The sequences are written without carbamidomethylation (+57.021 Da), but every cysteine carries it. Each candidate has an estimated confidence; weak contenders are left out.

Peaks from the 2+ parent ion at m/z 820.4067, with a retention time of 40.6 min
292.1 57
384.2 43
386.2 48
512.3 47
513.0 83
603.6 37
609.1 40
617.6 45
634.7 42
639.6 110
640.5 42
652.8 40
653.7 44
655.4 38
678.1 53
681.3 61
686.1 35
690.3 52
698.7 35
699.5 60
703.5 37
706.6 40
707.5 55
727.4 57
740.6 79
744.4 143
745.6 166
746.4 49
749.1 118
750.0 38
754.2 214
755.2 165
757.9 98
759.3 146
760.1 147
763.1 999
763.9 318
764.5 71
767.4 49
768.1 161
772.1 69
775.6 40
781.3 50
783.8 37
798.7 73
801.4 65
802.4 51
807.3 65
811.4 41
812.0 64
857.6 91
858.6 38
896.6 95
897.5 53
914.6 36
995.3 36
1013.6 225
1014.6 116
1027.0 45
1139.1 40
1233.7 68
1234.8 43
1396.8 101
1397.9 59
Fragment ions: 896.6 -> y8 | 386.2 -> b3 | 744.4 -> b6 | 857.6 -> b7 | 914.6 -> b8 | 1013.6 -> b9 | 1233.7 -> b11 | 1396.8 -> b12 | 763.1 -> b13(2+) | 727.4 -> b6-NH3 | 858.6 -> b7+i | 1014.6 -> b9+i | 1234.8 -> b11+i | 1397.9 -> b12+i
Match: TRKENDLGVGYYQP, 0.99
Monoisotopic mass: 1638.8002 Da | Precursor mass error: -0.8 ppm | Cleavages seen: 8 of 13 | Precursor neutral mass: 1638.799 Da

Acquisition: The digesting enzyme was trypsin. Which instrument and fragmentation? LTQ Orbitrap Elite and CID. Expect fragment mass errors of up to 0.5 m/z.